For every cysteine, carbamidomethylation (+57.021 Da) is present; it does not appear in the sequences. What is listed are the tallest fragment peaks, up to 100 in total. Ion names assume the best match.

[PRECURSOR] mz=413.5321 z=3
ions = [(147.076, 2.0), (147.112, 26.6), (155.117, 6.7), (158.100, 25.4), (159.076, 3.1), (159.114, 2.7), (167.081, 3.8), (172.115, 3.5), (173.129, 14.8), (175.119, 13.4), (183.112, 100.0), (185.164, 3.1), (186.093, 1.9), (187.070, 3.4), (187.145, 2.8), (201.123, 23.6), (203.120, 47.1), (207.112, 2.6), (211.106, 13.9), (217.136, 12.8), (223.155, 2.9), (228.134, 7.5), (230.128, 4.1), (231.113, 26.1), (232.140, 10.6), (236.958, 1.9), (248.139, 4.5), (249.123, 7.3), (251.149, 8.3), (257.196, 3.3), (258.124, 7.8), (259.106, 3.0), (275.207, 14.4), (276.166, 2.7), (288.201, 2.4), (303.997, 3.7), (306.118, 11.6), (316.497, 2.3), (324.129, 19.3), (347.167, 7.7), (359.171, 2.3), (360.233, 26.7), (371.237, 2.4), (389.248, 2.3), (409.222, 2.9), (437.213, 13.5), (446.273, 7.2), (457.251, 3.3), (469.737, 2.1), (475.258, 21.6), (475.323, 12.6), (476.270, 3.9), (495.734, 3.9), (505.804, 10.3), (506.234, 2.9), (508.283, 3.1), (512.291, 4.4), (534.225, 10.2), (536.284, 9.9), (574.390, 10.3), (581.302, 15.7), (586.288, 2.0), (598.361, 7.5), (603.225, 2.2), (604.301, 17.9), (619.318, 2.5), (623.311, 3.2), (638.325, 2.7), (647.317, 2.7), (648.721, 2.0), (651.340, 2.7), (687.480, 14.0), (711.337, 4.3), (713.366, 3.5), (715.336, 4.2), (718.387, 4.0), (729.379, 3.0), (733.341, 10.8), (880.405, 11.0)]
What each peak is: y1 147.112 | y4 506.234 | b2 231.113 | b6 604.301 | b7 733.341 | y9-H2O^2 495.734 | b6-H2O 586.288 | b7-H2O 715.336 | a2 203.120
Hits:
* MVGTKSEAQCK (0.70)
Observed mass: 1237.574 Da

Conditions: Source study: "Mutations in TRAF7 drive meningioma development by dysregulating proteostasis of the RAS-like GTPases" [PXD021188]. In terms of species, the sample is from Homo sapiens. The study asks how loss of the E3 ubiquitin ligase TRAF7, mutated in meningioma, rewires the proteome of primary meningeal cells. These shotgun proteome runs likely compare TRAF7 knockdown (shTRAF7) with GFP control knockdown (shGFP), in triplicate. Conditions of this sample: material: primary meningeal cells; extract: tryptic digest, total proteome. Proteolysis was carried out with trypsin. These spectra were measured on Q Exactive HF.